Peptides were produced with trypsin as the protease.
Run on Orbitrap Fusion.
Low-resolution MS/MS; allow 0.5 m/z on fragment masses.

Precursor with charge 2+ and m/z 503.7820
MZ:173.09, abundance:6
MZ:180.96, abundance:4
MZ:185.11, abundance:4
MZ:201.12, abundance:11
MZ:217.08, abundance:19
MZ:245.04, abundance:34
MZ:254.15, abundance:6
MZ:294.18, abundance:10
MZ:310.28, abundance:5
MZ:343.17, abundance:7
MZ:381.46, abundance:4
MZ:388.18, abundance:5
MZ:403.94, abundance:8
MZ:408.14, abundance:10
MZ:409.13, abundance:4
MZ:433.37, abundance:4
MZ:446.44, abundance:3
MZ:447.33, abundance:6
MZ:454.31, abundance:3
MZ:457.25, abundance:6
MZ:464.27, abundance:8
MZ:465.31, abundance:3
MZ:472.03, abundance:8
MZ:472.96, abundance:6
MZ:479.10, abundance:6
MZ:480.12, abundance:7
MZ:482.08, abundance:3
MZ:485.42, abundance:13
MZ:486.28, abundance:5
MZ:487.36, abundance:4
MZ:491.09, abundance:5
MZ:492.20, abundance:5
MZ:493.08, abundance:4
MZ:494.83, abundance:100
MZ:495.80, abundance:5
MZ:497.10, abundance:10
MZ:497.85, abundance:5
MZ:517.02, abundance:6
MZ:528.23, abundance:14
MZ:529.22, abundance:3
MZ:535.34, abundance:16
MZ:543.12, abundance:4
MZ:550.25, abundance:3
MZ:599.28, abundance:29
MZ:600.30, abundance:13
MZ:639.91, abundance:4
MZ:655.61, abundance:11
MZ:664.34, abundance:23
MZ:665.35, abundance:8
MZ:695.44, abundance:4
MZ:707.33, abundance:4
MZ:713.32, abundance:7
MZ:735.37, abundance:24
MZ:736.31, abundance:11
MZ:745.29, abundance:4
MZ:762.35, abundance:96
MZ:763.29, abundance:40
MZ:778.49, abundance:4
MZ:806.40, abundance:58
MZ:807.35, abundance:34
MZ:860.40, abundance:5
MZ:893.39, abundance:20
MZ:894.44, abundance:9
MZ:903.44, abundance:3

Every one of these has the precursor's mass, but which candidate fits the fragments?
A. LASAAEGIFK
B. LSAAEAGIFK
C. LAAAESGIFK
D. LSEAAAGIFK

Final answer: B, LSAAEAGIFK. Number of matched b and y ions: 12 for A, 16 for B, 9 for C and 13 for D.

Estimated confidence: very high
Labelled peaks:
294.18 y2
464.27 y4
535.34 y5
664.34 y6
735.37 y7
806.40 y8
403.94 y8^2
893.39 y9
201.12 b2
343.17 b4
600.30 b7
713.32 b8
860.40 b9
254.15 b3-H2O
695.44 b8-H2O
173.09 a2
494.83 prec-H2O^2
465.31 y4 13C
665.35 y6 13C
736.31 y7 13C
807.35 y8 13C
894.44 y9 13C